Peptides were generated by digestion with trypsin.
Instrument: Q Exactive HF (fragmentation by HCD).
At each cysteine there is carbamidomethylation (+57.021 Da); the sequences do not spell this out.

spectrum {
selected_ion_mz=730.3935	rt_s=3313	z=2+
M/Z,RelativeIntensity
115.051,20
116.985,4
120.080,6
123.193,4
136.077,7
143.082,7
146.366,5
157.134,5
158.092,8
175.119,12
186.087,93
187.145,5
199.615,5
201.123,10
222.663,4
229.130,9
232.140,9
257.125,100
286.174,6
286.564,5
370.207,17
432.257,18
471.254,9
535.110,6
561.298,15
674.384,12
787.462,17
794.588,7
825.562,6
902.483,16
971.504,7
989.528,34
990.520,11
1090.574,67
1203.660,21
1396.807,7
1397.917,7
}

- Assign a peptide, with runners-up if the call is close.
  {"(carb)-AAAITSDILESLGR": "90%"}

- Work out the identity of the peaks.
  115.051 b1
143.082 internal AA
158.092 a2
175.119 y1
186.087 b2
201.123 internal SL
229.130 a3
232.140 y2
257.125 b3
286.174 internal AIT
370.207 b4
432.257 y4
471.254 b5
561.298 y5
674.384 y6
787.462 y7
989.528 y9
1090.574 y10
1203.660 y11

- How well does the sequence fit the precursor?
  A theoretical m/z of 730.3912 puts the error at +3.2 ppm.

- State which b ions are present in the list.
  b1, b2, b3, b4 and b5.

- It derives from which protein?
  Periostin (POSTN, A0A8D1DPX1), residues 252 to 265 (not unique: other genes encoding it, 4).